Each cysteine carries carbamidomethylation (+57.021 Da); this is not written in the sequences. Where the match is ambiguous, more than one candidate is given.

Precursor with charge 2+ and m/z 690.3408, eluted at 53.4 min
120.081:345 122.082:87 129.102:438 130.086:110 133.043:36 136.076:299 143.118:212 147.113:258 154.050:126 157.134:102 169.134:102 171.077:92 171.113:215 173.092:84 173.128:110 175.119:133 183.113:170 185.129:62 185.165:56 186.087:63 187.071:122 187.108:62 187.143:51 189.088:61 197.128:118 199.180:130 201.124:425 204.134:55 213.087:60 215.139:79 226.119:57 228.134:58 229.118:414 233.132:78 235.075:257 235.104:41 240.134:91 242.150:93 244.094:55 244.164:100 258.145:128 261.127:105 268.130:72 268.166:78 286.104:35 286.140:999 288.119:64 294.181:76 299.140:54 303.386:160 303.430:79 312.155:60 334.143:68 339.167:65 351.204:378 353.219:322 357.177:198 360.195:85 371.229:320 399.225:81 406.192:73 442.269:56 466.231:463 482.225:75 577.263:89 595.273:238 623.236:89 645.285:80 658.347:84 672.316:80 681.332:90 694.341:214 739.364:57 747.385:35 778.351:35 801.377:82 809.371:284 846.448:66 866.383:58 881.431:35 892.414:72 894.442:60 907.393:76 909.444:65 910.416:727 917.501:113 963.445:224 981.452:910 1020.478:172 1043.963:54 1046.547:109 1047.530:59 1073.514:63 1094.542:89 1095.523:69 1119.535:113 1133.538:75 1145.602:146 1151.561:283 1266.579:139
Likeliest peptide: SM[Oxidation]VEAVDLISDGK
Conf.: probable, 90%
PTMs: oxidation on M2
Error: +1.5 ppm
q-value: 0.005
Fragment matches: y1-18 = 129.102, y1-17 = 130.086, y1 = 147.113, b2-64 = 171.077, y2-17 = 187.108, y2 = 204.134, b2 = 235.075, b3 = 334.143, y4 = 406.192, parent-18(2+) = 681.332, y7 = 747.385, y8 = 846.448, y9 = 917.501, y10 = 1046.547, y11 = 1145.602

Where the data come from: The peptides come from proteins digested with trypsin. Fragmentation = HCD.